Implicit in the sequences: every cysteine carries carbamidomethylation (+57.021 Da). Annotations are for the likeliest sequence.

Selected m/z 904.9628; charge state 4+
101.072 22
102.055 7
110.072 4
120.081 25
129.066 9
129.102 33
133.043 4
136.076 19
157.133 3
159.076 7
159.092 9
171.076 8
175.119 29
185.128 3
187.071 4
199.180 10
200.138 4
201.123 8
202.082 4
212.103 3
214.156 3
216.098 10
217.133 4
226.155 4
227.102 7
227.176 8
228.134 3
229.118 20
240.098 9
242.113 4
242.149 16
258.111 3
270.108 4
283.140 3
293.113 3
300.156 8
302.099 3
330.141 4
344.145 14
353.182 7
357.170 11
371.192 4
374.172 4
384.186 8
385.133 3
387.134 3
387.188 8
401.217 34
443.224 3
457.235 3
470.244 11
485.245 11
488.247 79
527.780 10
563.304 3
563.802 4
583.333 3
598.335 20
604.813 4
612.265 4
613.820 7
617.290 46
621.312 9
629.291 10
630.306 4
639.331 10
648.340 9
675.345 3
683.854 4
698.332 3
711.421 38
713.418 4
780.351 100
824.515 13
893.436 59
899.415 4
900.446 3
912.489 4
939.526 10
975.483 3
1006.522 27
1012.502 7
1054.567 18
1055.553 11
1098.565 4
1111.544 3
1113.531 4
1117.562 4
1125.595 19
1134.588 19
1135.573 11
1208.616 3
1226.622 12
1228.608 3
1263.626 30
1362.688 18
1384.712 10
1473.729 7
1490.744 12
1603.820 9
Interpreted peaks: {"175.119": "y1", "401.217": "y3", "488.247": "y4", "617.290": "y5", "780.351": "y6", "893.436": "y7", "1006.522": "y8", "1134.588": "y9", "1263.626": "y10", "1362.688": "y11", "1490.744": "y12", "1603.820": "y13", "226.155": "b2", "485.245": "b4", "598.335": "b5", "711.421": "b6", "824.515": "b7", "939.526": "b8", "1054.567": "b9", "527.780": "b9++", "1125.595": "b10", "563.304": "b10++", "1226.622": "b11", "613.820": "b11++", "1384.712": "b13", "384.186": "y3-NH3", "470.244": "y4-H2O", "1117.562": "y9-NH3", "1473.729": "y12-NH3", "1208.616": "b11-H2O", "604.813": "b11-H2O++", "648.340": "b12-H2O++", "683.854": "b13-H2O++", "900.446": "parent-NH3++++", "157.133": "internal-AL-CO", "159.076": "internal-SA", "185.128": "internal-AL", "187.071": "internal-DA", "199.180": "internal-LI-CO", "200.138": "internal-QV-CO", "201.123": "internal-LD-CO", "202.082": "internal-NS", "214.156": "internal-QL-CO", "216.098": "internal-SQ", "227.102": "internal-PE", "227.176": "internal-LI", "228.134": "internal-QV", "229.118": "internal-LD", "242.149": "internal-QL", "293.113": "internal-YE", "300.156": "internal-ALD", "302.099": "internal-DDA", "330.141": "internal-NSQ", "344.145": "internal-LDD", "353.182": "internal-EQL-H2O", "371.192": "internal-EQL", "387.188": "internal-SALD", "443.224": "internal-NSQL", "101.072": "Q immonium", "102.055": "E immonium", "133.043": "C(cam) immonium", "136.076": "Y immonium", "563.802": "b10++ iso1"}
Assignment: KPCVLILDDATSALDANSQLQVEQLLYESPER isolated at M+1 (0.90)
Mods: only the fixed ones
Formula: C156H255N41O55S
Monoisotopic mass: 3614.8138 Da
Precursor neutral mass: 3615.822 Da (M+1 peak)
Order not fixed by the main ion series: K1-P2, C3-V4, S12-A13, L14-Q19, P30-E31

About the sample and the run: Sampled organism(s): Homo sapiens. Recorded for this sample: material: colon tissue; method: LC-MS/MS, Q Exactive HF. The proteins had been digested by trypsin. Fragmentation was carried out by HCD.